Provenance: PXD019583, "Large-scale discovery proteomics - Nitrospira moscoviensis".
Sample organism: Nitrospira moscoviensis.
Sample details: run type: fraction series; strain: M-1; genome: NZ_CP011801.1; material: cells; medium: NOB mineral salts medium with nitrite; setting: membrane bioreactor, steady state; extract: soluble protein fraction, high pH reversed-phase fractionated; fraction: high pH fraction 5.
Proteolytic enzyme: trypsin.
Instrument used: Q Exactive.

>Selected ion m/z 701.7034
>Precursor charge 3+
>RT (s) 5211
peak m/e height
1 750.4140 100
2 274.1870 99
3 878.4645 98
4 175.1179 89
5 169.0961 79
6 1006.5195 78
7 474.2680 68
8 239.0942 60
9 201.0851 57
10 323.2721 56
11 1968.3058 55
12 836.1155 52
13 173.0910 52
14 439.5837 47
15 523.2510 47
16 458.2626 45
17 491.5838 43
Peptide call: AESTAVVPATGLQQYLAEVR 90%
Modifications: none
Molecular formula: C92H151N25O31
Calculated monoisotopic mass: 2102.1008 Da
Mass error: -5.9 ppm
Share of listed intensity explained: 64%
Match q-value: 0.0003
Protein: RNA polymerase sigma factor (rpoH, A0A0K2G9U6)
Residues: 48-67
Protein's organism: Nitrospira moscoviensis
Measured neutral mass: 2102.088 Da
Stretches of unproven order: A1-E2, S3-L12, Y15-L16, A17-E18
Peaks accounted for: 169.0961 [internal PA], 173.0910 [a2], 175.1179 [y1], 201.0851 [b2], 274.1870 [y2], 474.2680 [y4], 750.4140 [y6], 878.4645 [y7], 1006.5195 [y8]